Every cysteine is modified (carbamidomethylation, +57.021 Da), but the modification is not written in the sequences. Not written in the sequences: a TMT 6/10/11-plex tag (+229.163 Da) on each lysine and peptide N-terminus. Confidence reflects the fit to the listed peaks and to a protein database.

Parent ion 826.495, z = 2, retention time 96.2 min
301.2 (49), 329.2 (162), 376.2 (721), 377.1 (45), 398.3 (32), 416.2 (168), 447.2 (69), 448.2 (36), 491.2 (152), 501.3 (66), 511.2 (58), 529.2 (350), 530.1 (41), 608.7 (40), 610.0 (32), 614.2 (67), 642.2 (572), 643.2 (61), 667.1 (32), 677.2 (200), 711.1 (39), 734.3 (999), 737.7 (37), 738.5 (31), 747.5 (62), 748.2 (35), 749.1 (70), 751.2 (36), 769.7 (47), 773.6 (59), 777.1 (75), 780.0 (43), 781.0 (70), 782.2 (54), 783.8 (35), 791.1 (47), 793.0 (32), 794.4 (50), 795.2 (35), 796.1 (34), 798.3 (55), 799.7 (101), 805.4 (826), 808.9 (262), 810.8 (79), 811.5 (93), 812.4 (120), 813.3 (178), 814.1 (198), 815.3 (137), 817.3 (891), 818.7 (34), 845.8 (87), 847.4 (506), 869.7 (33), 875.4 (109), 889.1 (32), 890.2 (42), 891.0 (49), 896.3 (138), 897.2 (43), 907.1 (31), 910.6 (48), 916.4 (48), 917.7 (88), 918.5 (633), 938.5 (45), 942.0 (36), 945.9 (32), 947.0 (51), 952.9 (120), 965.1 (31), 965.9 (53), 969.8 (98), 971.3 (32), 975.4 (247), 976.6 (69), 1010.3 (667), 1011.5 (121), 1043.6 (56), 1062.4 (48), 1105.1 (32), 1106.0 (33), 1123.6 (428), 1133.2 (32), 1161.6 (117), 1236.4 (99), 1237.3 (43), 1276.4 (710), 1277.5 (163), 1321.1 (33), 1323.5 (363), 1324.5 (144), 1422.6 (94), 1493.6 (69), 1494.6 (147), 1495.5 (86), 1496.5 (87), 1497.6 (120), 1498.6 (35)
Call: VSLLYIGWDK
Assignment confidence: near certain
Mods: only the fixed ones
Formula: C74[13C]8H128N14[15N]2O19
Calculated monoisotopic mass: 1650.9751 Da
Matched intensity: 68%
Cleavages seen: 9 of 9
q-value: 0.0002
Protein: Proteasome subunit alpha type-4 (Psma4, Q9R1P0)
Position in protein: 132-141
Protein's organism: Mus musculus
Measured neutral mass: 1650.975 Da
Cleavage: one end was not made by the enzyme
Stretches of unproven order: none
What each peak is: 376.2: y1 +K | 491.2: y2 +D | 677.2: y3 +W | 734.3: y4 +G | 847.4: y5 +I | 1010.3: y6 +Y | 1123.6: y7 +L | 1236.4: y8 +L | 1323.5: y9 +S | 329.2: b1 +V | 416.2: b2 +S | 529.2: b3 +L | 642.2: b4 +L | 805.4: b5 +Y | 918.5: b6 +I | 975.4: b7 +G | 1161.6: b8 +W | 1276.4: b9 +D | 398.3: b2-H2O | 511.2: b3-H2O | 301.2: a1 | 501.3: a3 | 817.3: precursor-H2O++ | 377.1: y1 isotope | 530.1: b3 isotope | 643.2: b4 isotope | 976.6: b7 isotope | 1011.5: y6 isotope | 1237.3: y8 isotope | 1277.5: b9 isotope | 1324.5: y9 isotope

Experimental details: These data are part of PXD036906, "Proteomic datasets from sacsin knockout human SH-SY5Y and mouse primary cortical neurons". The sample comes from Mus musculus. Proteolysis was carried out with trypsin. Method used for fragmentation: CID. MS2 resolution: low (0.5 m/z tolerance).